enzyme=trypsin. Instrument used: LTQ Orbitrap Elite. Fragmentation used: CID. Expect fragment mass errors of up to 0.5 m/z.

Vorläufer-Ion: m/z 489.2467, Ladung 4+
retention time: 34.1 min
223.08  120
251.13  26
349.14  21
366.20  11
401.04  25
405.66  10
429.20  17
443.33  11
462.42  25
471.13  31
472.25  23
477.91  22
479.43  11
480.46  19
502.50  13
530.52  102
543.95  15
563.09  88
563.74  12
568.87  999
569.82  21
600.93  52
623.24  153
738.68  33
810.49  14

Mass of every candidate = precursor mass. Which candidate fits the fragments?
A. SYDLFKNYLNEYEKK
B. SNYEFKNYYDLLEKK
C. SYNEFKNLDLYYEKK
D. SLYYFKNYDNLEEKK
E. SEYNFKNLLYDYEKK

SYDLFKNYLNEYEKK (A).

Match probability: 99%
Fragment matches:
mz,ion
462.42,y7^2+
600.93,y9^2+
401.04,y9^3+
738.68,y11^2+
530.52,y12^3+
568.87,y13^3+
623.24,y14^3+
251.13,b2
223.08,a2
563.09,y13-H2O^3+ or y13-NH3^3+